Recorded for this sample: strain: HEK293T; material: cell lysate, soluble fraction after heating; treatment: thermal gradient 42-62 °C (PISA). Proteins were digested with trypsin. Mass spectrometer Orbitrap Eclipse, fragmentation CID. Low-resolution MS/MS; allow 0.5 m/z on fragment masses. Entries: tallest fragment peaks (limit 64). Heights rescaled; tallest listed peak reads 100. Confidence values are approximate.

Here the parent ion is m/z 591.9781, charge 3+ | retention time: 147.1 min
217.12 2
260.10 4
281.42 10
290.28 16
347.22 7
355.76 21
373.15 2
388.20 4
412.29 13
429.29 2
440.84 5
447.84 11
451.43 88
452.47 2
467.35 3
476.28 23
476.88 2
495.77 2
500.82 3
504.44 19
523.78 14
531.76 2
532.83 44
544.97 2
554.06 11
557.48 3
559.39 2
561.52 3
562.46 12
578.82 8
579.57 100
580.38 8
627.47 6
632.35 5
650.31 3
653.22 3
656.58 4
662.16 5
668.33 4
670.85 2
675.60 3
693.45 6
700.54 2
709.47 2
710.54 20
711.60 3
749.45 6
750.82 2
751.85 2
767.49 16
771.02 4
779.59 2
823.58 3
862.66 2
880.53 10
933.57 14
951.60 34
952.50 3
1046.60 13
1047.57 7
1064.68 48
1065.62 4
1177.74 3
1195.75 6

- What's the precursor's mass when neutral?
  1772.912 Da, calculated as (m/z − 1.00728) × 3.

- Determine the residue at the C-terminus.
  Lysine [K].

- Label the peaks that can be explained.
  290.28 y2 2+ | 412.29 y4 2+ | 440.84 b8 2+ | 447.84 y5 2+ | 451.43 y1 | 452.47 y1 isotope | 467.35 b9-H2O 2+ | 476.28 b9 2+ | 504.44 y6 2+ | 523.78 b10-H2O 2+ | 532.83 b10 2+ | 554.06 y7 2+ | 561.52 y2-H2O | 562.46 y2-NH3 | 579.57 y2 | 580.38 y2 isotope | 627.47 y8 2+ | 668.33 b6 | 710.54 y3 | 711.60 y3 isotope | 749.45 b7-H2O | 767.49 b7 | 779.59 y11 2+ | 880.53 b8 | 933.57 b9-H2O | 951.60 b9 | 952.50 b9 isotope | 1046.60 b10-H2O | 1047.57 b10-H2O isotope | 1064.68 b10 | 1065.62 b10 isotope | 1177.74 b11-H2O | 1195.75 b11

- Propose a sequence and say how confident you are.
  1. ESGC(cam)SFVLALMQK(tmtpro)	firm

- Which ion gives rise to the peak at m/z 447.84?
  Ion y5 2+ is the peak at m/z 447.84: the last 5 residues (ALMQK), charge 2+.

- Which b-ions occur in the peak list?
  b6, b7, b8, b9, b10 and b11.

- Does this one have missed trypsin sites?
  No site was missed.